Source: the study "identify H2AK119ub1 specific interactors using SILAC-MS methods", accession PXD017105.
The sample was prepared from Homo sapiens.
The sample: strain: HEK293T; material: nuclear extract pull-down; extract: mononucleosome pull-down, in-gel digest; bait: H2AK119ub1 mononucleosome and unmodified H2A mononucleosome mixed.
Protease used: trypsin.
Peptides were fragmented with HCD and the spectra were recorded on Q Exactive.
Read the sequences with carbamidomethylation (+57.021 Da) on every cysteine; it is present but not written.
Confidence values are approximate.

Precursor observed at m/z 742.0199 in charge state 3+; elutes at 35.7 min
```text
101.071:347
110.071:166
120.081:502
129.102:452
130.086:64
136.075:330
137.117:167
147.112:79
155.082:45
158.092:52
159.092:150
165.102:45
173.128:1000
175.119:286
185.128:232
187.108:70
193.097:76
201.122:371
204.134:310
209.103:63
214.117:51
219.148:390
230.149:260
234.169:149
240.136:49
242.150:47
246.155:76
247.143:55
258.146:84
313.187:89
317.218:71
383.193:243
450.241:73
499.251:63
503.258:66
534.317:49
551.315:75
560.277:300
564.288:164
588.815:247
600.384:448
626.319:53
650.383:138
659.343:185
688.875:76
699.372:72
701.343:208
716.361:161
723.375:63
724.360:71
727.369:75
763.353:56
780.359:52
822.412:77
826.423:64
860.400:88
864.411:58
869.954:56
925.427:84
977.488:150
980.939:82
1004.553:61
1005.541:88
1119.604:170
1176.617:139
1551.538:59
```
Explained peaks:
m/z 185.128: y1+
m/z 313.187: y2+
m/z 450.241: y3+
m/z 564.288: y4+
m/z 701.343: y5+
m/z 864.411: y6+
m/z 977.488: y7+
m/z 724.360: y11++
m/z 925.427: y15++
m/z 247.143: b2+
m/z 780.359: y12-NH3++
m/z 980.939: y16-NH3++
m/z 219.148: a2+
m/z 101.071: immonium Q
m/z 110.071: immonium H
m/z 120.081: immonium F
m/z 136.075: immonium Y
Proposed peptide: VFQGTDEQLNDLYHNHQR(+10.01) [secure]
Modifications: a heavy SILAC label on R18; Error: +2.1 ppm; Matched intensity: 30%; Bond coverage: 10 of 17; Observed mass: 2223.038 Da; Residues whose order the peaks leave open: V1-F2, G4-E7, Q8-D11